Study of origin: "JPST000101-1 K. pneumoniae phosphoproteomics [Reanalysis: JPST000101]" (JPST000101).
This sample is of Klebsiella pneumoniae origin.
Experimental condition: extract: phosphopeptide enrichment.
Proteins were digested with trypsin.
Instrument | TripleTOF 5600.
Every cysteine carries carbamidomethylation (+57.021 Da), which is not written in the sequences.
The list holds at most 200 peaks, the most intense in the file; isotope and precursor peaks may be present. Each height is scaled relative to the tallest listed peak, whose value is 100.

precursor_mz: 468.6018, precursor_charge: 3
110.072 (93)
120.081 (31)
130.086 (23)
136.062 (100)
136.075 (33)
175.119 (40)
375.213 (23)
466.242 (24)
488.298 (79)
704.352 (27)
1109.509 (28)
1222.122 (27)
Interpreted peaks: immonium H at 110.072 | immonium F at 120.081 | immonium Y at 136.075 | y1 at 175.119 | b3 at 375.213 | y3 at 466.242 | b4 at 488.298 | y5 at 704.352
Peptide matches:
1) RAFIIVTHYQR (confidence 0.99)
Mods: none
Formula: C65H102N20O15
Calculated mass: 1402.7834 Da
Share of listed intensity explained: 66%
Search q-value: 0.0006
Precursor neutral mass: 1402.784 Da